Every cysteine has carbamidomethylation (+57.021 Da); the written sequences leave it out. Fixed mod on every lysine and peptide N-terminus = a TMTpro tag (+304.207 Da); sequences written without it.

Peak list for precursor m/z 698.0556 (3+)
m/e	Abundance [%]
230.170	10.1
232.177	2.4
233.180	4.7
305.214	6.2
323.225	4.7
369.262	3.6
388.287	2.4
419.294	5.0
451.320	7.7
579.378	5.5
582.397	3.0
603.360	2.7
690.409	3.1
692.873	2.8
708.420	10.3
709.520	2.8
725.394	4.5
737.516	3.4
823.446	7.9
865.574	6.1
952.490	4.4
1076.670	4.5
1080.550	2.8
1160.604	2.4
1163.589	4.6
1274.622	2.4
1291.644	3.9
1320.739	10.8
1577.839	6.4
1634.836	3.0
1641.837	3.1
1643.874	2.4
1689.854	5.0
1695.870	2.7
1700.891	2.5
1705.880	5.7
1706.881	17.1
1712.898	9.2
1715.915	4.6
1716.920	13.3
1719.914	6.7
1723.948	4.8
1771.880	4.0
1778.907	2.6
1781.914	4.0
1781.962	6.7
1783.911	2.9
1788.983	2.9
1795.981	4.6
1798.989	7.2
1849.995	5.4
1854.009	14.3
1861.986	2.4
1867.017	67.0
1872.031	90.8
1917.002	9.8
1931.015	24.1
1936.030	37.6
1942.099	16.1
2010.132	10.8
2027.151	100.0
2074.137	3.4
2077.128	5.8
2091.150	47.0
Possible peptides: {"KQM(+15.99)QEDEQK": "90%"}
PTMs: oxidation on M3 | Backbone bonds with an ion: 8 of 8 | Order not fixed by the main ion series: none
Fragment matches: 1320.74 [b6-CH4SO], 708.42 [y3], 823.45 [y4], 451.32 [y1], 1577.84 [b8-CH4SO], 305.21 [cleaved tag], 865.57 [b2], 579.38 [y2], 1163.59 [y7-CH4SO], 1076.67 [b4-CH4SO], 952.49 [y5], 1291.64 [y8-CH4SO], 369.26 [b1++], 737.52 [b1], 1641.84 [b8], 690.41 [y3-H2O], 1080.55 [y6], 709.52 [a1], 692.87 [b6++]

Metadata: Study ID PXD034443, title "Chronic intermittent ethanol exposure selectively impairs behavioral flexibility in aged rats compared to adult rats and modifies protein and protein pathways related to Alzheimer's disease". The analysed material came from Rattus norvegicus. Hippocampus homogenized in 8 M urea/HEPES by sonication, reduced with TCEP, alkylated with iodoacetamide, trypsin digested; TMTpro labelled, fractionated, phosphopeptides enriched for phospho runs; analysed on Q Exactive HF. The sample: material: hippocampus; time: young adult (8 weeks old at start); tmt mix: ethanol gavage and water gavage rats; fraction: 1. Protease used: trypsin. Spectra were acquired on Q Exactive HF.